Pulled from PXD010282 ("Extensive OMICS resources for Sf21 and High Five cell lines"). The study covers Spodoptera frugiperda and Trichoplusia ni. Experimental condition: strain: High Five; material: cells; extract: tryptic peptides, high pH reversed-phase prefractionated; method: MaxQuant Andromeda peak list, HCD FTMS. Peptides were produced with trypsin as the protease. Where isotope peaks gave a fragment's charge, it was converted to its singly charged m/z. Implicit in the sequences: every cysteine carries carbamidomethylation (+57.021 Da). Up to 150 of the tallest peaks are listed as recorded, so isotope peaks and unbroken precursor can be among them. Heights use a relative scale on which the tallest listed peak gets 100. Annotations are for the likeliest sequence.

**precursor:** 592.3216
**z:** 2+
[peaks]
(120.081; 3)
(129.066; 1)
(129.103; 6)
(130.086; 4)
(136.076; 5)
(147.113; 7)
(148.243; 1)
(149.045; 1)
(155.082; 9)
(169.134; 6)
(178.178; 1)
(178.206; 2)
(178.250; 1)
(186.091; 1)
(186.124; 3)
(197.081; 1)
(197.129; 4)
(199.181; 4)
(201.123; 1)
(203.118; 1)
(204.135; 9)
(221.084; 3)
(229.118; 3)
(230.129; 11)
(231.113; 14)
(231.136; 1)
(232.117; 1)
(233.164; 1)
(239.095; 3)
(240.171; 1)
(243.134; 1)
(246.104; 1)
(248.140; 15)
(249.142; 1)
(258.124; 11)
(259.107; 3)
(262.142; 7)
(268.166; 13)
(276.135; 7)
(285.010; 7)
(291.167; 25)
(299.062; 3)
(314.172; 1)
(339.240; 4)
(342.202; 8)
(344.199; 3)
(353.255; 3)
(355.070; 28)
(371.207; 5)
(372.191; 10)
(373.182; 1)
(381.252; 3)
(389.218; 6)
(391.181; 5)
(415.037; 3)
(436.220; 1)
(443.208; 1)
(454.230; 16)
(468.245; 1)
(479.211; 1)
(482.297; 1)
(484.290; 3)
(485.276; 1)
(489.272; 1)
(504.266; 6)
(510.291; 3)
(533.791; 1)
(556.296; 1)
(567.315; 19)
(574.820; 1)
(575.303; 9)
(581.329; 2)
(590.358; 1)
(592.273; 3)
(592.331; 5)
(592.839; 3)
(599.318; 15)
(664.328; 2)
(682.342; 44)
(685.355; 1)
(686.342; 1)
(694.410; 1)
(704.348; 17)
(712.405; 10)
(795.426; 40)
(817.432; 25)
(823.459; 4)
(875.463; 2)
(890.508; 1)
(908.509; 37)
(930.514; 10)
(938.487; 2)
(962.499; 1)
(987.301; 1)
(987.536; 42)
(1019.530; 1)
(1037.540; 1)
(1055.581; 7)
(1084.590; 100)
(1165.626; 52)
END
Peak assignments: imm(F) 120.081 | y1-H2O 129.103 | y1-NH3 130.086 | imm(Y) 136.076 | y1 147.113 | y2-H2O 186.124 | internal-LD-CO 201.123 | y2 204.135 | internal-LD 229.118 | a2 248.140 | a2 M+1 249.142 | b2-H2O 258.124 | b2-NH3 259.107 | b2 276.135 | y3 291.167 | internal-LLD 342.202 | b3-H2O 371.207 | b3-NH3 372.191 | b3 389.218 | y4-H2O 436.220 | y4 454.230 | internal-DLYS 479.211 | b4-H2O 484.290 | b4-NH3 485.276 | internal-FLLD 489.272 | y5 567.315 | b5-H2O 599.318 | y6-H2O 664.328 | y6 682.342 | b6-H2O 712.405 | y7 795.426 | b7-H2O 875.463 | y8-H2O 890.508 | y8 908.509 | b8-H2O 962.499 | b9-H2O 1019.530 | b9 1037.540 | y9 1055.581
Likeliest peptide: QFLLDLYSGK, probability 0.99
Calculated monoisotopic mass: 1182.6285 Da; Error: +0.1 ppm; Share of listed intensity explained: 43%; Bond coverage: 9 of 9; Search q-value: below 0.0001; Neutral mass: 1182.629 Da; Stretches of unproven order: none